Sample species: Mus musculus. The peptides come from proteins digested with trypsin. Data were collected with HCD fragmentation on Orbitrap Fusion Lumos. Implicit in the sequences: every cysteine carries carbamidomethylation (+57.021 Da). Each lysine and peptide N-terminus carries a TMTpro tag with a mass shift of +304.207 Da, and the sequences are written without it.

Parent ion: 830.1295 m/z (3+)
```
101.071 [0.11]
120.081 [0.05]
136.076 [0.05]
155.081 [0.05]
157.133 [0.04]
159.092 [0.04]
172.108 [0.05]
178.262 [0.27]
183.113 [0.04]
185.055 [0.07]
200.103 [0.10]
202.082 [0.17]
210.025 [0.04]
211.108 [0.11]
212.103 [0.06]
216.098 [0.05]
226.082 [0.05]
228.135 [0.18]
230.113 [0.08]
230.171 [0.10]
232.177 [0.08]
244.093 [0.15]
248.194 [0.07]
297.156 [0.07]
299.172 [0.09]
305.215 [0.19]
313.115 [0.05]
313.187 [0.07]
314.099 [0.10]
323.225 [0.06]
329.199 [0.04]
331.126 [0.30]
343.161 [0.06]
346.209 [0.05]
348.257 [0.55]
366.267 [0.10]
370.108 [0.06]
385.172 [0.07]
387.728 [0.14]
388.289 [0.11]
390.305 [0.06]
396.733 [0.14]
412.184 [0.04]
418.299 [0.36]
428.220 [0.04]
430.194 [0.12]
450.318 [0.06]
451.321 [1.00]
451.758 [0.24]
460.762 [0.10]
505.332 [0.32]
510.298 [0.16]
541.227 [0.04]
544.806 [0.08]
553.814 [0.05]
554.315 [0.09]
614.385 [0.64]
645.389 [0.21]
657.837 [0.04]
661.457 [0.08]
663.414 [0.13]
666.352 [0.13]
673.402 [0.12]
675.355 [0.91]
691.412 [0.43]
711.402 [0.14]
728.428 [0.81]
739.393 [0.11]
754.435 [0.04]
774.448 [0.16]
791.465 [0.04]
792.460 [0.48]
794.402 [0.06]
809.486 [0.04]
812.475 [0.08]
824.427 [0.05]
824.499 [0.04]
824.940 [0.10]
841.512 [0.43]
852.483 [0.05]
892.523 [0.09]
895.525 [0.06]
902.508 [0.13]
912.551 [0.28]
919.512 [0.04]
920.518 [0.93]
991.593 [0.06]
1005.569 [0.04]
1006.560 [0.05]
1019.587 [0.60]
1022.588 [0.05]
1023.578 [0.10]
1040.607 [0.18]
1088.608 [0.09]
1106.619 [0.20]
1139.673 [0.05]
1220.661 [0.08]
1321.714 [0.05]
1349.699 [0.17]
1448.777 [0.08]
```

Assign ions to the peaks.
y1+ +K = 451.321 | y2+ +Y = 614.385 | y3+ +N = 728.428 | y4+ +L = 841.512 | y5+ +A = 912.551 | y6+ +Q = 1040.607 | y7+ +V = 1139.673 | b1+ +L = 418.299 | b2+ +S = 505.332 | b3+ +W = 691.412 | b4+ +T = 792.460 | b5+ +Q = 920.518 | b6+ +V = 1019.587 | b7+ +S = 1106.619 | b8+ +N = 1220.661 | b9+ +E = 1349.699 | b10+ +V = 1448.777 | y3-NH3+ = 711.402 | y5-NH3+ = 895.525 | y6-NH3+ = 1023.578 | b3-H2O+ = 673.402 | b4-H2O+ = 774.448 | b5-H2O+ = 902.508 | b7-H2O+ = 1088.608 | a1+ = 390.305 | a3+ = 663.414 | a5+ = 892.523 | a6+ = 991.593 | a9+ = 1321.714 | QA-CO internal = 172.108 | QA internal = 200.103 | SN internal = 202.082 | TQ-H2O internal = 212.103 | NE-CO internal = 216.098 | NE-H2O internal = 226.082 | QV internal = 228.135 | TQ internal = 230.113 | NE internal = 244.093 | VQA internal = 299.172 | SNE-H2O internal = 313.115 | QAL internal = 313.187 | SNE internal = 331.126 | NEV internal = 343.161 | VSNE internal = 430.194 | immonium Q = 101.071 | immonium Y = 136.076 | immonium W = 159.092 | intact tag = 305.215

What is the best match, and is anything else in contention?
LSWTQVSNEVQALNYK (confidence 99%)

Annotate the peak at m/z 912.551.
That peak, m/z 912.551, is y5+: the last 5 residues (ALNYK), charge 1+.

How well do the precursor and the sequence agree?
Theoretical m/z = 830.1279, thus error = +1.9 ppm.

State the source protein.
Titin (Ttn, A2ASS6), residues 26636 to 26651.